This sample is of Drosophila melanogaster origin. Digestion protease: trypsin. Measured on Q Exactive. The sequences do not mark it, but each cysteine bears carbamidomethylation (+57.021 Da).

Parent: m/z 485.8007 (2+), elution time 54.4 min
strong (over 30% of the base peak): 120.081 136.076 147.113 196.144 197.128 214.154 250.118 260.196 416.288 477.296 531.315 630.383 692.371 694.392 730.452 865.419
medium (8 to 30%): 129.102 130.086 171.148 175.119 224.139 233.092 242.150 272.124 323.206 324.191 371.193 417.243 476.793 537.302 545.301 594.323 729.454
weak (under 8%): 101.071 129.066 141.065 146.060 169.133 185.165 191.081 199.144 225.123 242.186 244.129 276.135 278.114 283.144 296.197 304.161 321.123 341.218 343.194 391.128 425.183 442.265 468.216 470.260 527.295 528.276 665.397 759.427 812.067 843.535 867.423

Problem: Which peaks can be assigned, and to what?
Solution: y1 147.113, y2 260.196, y4 416.288, y5 531.315, y6 630.383, y7 729.454, b2 242.150, b3 341.218, y1-H2O 129.102, y1-NH3 130.086, y2-H2O 242.186, b2-H2O 224.139, b2-NH3 225.123, b3-H2O 323.206, b3-NH3 324.191, b5-H2O 537.302, b6-H2O 594.323, a1 101.071, a2 214.154, parent-H2O²⁺ 476.793, int. VV-CO 171.148, int. VV 199.144, int. VDG 272.124, int. VVDG 371.193

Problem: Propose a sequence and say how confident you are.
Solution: QLVVDGVIK
Probability: 99%
Probably mixed in: NYFQLER [z=2] - y1 175.119, b2 278.114, y2 304.161, y3 417.243, b3 425.183, y4 545.301, y5 692.371